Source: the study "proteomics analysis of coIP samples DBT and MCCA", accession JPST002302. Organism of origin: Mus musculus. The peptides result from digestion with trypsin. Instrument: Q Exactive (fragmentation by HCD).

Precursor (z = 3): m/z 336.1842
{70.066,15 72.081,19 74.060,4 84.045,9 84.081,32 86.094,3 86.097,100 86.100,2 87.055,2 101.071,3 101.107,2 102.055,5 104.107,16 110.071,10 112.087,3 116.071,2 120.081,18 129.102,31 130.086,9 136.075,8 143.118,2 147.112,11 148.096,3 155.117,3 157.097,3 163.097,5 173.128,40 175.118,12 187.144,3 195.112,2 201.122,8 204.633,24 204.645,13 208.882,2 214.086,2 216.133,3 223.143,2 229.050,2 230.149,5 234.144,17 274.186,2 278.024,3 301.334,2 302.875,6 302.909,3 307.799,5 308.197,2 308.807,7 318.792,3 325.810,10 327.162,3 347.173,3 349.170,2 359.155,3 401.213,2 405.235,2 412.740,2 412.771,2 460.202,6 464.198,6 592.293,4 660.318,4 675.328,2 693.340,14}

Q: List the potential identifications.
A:
  LSITKDN[+0.9840]SK (confidence 99%)

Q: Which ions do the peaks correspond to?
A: 147.112 (y1) | 74.060 (y1++) | 234.144 (y2) | 349.170 (y3) | 464.198 (y4) | 592.293 (y5) | 693.340 (y6) | 347.173 (y6++) | 201.122 (b2) | 129.102 (y1-H2O) | 130.086 (y1-NH3) | 216.133 (y2-H2O) | 675.328 (y6-H2O) | 173.128 (a2) | 230.149 (TK internal) | 359.155 (KDN[+0.9840] internal) | 460.202 (TKDN[+0.9840] internal) | 84.081 (imm. K-NH3) | 86.097 (imm. L/I) | 101.107 (imm. K)

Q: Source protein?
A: CP1-10 heavy chain variable region (CP1-10VH, B5UB62), residues 67 to 75 (shared; other genes: 8).